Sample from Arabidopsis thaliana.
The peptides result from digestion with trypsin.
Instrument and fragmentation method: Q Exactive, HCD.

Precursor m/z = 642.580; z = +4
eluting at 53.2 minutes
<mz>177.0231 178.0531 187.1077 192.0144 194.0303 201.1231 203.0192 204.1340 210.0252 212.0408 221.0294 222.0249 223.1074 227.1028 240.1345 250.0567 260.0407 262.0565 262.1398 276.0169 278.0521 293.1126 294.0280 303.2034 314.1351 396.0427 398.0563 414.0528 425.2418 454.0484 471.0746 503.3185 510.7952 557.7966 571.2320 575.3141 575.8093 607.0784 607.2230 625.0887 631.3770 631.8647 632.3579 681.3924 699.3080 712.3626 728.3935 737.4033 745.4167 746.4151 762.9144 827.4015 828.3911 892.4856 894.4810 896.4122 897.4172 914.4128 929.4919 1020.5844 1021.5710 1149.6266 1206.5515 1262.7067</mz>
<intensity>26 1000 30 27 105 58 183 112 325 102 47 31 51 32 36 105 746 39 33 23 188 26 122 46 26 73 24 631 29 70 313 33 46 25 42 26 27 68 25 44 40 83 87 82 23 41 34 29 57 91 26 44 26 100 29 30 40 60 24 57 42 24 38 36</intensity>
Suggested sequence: GAKPESAADSYEVLEKFNGASLVGK (confidence 0.99)
Molecular formula: C113H179N29O39
Theoretical neutral mass: 2566.2915 Da
Backbone bonds with an ion: 12 of 24
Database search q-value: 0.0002
Measured neutral mass: 2566.291 Da
Order not fixed by the main ion series: G1-A8, D9-S10, Y11-E12, G19-A20, S21-L22, G24-K25
Marked peaks:
187.1077	y2-NH3+
204.1340	y2+
240.1345	b3-NH3+
303.2034	y3+
503.3185	y5+
510.7952	y10++
575.3141	y11++
631.3770	y7+
631.8647	y12++
681.3924	y13++
712.3626	b8+
728.3935	y8-NH3+
737.4033	y14-NH3++
745.4167	y8+
892.4856	y9+
896.4122	b10-H2O+
914.4128	b10+
1020.5844	y10+
1149.6266	y11+
1262.7067	y12+